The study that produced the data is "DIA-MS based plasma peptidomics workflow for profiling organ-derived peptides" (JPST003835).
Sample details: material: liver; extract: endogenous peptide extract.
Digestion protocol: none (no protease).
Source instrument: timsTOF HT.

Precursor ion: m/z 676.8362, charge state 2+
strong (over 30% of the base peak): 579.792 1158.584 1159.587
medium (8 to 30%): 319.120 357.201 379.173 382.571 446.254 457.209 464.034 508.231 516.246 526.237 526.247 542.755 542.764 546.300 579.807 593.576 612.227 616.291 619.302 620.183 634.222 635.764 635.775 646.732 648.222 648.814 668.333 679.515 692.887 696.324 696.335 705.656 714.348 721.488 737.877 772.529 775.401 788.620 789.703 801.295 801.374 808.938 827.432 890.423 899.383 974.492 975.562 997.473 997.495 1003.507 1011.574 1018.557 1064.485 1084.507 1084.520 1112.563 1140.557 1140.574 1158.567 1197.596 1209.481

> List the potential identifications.
GHPSFLTTQDIH
Confidence in the match: almost certain, 99%

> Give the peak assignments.
379.173 is b4 | 508.231 is b5-H2O | 526.237 is b5 | 542.755 is b10²⁺ | 579.792 is y10²⁺ | 668.333 is precursor-NH3²⁺ | 696.335 is y6-H2O | 714.348 is y6 | 827.432 is y7 | 974.492 is y8 | 1084.507 is b10 | 1140.574 is y10-H2O | 1158.584 is y10 | 1197.596 is b11

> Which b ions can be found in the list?
b4, b5, b10 and b11.